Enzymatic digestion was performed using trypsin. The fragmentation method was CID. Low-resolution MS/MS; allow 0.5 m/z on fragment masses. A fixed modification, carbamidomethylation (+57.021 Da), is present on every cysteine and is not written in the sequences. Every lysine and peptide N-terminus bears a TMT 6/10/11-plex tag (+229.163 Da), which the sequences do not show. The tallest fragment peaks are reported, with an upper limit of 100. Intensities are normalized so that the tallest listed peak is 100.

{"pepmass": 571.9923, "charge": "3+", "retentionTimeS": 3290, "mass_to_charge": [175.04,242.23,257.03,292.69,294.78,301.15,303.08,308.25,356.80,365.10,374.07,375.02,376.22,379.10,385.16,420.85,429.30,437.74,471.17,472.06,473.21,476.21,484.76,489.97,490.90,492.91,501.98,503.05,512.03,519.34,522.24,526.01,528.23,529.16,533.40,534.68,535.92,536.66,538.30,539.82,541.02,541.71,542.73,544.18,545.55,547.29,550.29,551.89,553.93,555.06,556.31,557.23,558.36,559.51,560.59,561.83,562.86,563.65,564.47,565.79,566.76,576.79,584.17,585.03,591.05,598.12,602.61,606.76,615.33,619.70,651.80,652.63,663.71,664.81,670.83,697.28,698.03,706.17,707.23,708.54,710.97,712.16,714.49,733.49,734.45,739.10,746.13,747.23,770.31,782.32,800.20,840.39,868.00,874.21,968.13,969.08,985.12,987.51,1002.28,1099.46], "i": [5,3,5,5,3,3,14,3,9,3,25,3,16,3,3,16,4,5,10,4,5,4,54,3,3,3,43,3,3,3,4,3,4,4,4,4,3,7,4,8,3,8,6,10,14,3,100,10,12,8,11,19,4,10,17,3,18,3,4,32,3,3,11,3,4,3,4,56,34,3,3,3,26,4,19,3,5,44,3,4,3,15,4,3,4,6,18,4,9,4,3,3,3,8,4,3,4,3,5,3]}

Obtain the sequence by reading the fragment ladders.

The 3+ precursor at m/z 571.9923 corresponds to a neutral mass of 1712.955 Da.

y series read C-terminus first; origin at water plus a proton (19.018):
y1 175.04: +156.02 = R
y2 303.08: +128.04 = Q
y3 374.07: +70.99 = A
y4 501.98: +127.91 = Q
y5 615.33: +113.35 = L/I
y6 746.13: +130.80 = M
y7 874.21: +128.08 = Q
y8 1002.28: +128.07 = Q
Whole peptide (MH+) minus the last y ion: 711.68 = a gap, left open

Series: b; read from: N-terminus; start: a proton (1.007):
b2 471.17: +470.16 = a gap consistent with L/I + Q, after taking off the terminal +229.16
b3 584.17: +113.00 = L/I
b4 712.16: +127.99 = Q
b5 840.39: +128.23 = Q
b7 1099.46: +259.07 = a gap consistent with C(+57.02) + V, or M + Q

These steps get as far as (470.16 Da)LQQQMLQAQR, leaving the gaps open. Mass does not tell L from I, so L stands for either.

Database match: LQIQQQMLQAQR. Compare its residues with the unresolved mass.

The gap of 470.16 is [TMT6plex]-LQ, calculated 470.306.
Peptide mass: 1712.956 Da (calculated).

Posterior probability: 0.99
Assigned peaks: [(175.04, "y1"), (303.08, "y2"), (374.07, "y3"), (501.98, "y4"), (615.33, "y5"), (746.13, "y6"), (874.21, "y7"), (1002.28, "y8"), (471.17, "b2"), (584.17, "b3"), (712.16, "b4"), (840.39, "b5"), (420.85, "b5++"), (484.76, "b6++"), (1099.46, "b7"), (550.29, "b7++"), (606.76, "b8++"), (670.83, "b9++"), (706.17, "b10++"), (770.31, "b11++"), (556.31, "a3"), (356.80, "b4++ or y3-NH3"), (375.02, "y3 isotope"), (472.06, "b2 isotope"), (503.05, "y4 isotope"), (585.03, "b3 isotope"), (747.23, "y6 isotope")]